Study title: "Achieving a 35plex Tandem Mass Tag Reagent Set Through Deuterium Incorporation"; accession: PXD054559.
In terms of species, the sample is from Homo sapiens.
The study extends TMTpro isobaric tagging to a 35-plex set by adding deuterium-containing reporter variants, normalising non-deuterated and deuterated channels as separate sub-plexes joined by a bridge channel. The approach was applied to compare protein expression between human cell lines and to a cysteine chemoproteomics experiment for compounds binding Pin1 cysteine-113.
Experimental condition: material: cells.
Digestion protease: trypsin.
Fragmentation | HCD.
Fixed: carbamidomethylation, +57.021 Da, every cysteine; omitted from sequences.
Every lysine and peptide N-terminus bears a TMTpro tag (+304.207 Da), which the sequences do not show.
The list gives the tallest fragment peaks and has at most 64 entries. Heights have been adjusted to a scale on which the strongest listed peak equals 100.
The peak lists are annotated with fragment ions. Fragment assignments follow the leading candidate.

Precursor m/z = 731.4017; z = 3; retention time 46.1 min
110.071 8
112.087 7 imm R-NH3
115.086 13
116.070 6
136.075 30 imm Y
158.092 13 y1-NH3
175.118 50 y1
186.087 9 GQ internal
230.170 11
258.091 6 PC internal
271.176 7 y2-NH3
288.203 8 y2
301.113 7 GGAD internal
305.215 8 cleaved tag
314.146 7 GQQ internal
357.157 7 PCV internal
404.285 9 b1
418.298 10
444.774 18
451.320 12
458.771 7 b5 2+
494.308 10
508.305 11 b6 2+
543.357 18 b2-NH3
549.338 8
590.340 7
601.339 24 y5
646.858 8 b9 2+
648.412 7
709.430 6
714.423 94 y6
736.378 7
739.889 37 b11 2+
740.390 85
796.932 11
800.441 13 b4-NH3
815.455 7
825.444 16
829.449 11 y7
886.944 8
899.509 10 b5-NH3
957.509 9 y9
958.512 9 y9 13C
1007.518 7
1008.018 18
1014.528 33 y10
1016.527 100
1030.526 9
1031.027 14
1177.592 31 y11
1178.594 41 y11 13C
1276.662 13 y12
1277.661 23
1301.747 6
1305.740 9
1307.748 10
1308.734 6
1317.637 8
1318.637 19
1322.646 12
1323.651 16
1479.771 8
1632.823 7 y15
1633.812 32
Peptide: VRPCVVYGGADIGQQIR
ID confidence: 0.99
Lower-ranked matches: none in contention
Molecular formula: C89[13C]7H159N27[15N]2O27S
Mass error: -1.1 ppm
Matched intensity: 50%
Bond coverage: 12 of 16
Measured neutral mass: 2191.183 Da
Stretches of unproven order: P3-V5, G13-Q15